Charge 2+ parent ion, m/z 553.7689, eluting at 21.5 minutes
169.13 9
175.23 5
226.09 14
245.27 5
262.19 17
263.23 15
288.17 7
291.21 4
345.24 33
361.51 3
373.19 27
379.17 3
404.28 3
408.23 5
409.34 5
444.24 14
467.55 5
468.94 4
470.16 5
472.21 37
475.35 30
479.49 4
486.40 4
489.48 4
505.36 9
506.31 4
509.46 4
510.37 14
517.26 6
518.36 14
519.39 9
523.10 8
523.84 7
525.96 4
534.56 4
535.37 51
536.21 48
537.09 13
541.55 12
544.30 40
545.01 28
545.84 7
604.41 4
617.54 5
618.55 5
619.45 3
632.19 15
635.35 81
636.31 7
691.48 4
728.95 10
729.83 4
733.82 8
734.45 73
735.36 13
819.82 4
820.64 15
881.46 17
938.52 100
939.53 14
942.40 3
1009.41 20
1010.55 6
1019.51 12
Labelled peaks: [(291.21, "y3"), (475.35, "y5"), (635.35, "y6"), (734.45, "y7"), (881.46, "y8"), (938.52, "y9"), (1009.41, "y10"), (505.36, "y10(2+)"), (169.13, "b2"), (226.09, "b3"), (373.19, "b4"), (472.21, "b5"), (632.19, "b6"), (942.40, "b10-H2O"), (345.24, "a4"), (444.24, "a5"), (604.41, "a6"), (544.30, "precursor-H2O(2+)"), (636.31, "y6+i"), (735.36, "y7+i"), (939.53, "y9+i"), (1010.55, "y10+i")]
Sequence: PAGFVC[Carbamidomethyl]PSGSK
Assignment confidence: near certain
Formula: C48H75N13O15S; Calculated mass: 1105.5226 Da; Explained intensity: 59%; Cleavages seen: 7 of 10; Order not shown by the fragments: P7-S8, G9-K11

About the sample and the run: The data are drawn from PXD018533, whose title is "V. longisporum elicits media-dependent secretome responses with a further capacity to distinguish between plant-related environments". The sample originates from Verticillium longisporum. Experimental condition: strain: Vl43; material: culture supernatant (exoproteome); medium: simulated xylem medium; time: 4 days in test medium after 4 days pre-culture. Digestion was done with trypsin. Acquisition: CID on LTQ Orbitrap Velos. Fragment tolerance: 0.5 m/z.